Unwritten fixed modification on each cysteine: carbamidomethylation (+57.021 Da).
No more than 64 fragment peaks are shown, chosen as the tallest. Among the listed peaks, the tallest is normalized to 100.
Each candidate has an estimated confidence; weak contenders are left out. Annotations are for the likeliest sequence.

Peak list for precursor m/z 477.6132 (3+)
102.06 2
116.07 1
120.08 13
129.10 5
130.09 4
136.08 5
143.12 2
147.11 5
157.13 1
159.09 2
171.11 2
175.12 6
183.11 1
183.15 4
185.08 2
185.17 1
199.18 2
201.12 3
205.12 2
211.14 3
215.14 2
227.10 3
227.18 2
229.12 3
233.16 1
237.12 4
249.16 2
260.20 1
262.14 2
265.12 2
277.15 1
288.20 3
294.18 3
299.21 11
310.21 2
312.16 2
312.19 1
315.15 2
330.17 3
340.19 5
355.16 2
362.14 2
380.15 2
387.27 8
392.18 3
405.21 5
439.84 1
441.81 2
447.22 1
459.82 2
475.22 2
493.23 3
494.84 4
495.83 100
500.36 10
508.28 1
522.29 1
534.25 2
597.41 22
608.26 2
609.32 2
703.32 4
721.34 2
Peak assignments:
175.12: y1
288.20: y2
387.27: y3
500.36: y4
597.41: y5
299.21: y5^2
229.12: b2
330.17: b3
493.23: b4
721.34: b6
312.16: b3-H2O
475.22: b4-H2O
201.12: a2
310.21: PLV internal
362.14: DTY-H2O internal
380.15: DTY internal
392.18: YLD internal
136.08: imm(Y)
Potential peptides:
  IDTYLDIPLVIR - 99%
Modified residues: none; Formula: C67H111N15O19; Precursor mass error: -0.2 ppm; Bond coverage: 9 of 11; From protein: Ubiquitin carboxyl-terminal hydrolase 47 (USP47, Q96K76); Residues: 321-332; Species: Homo sapiens; Observed mass: 1429.818 Da; Residues the ladder does not order: I1-D2, L5-D6

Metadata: Organism(s): Homo sapiens. Conditions of this sample: material: bladder tissue; method: LC-MS/MS, Q Exactive HF. Digestion: trypsin. For these spectra the fragmentation method was HCD.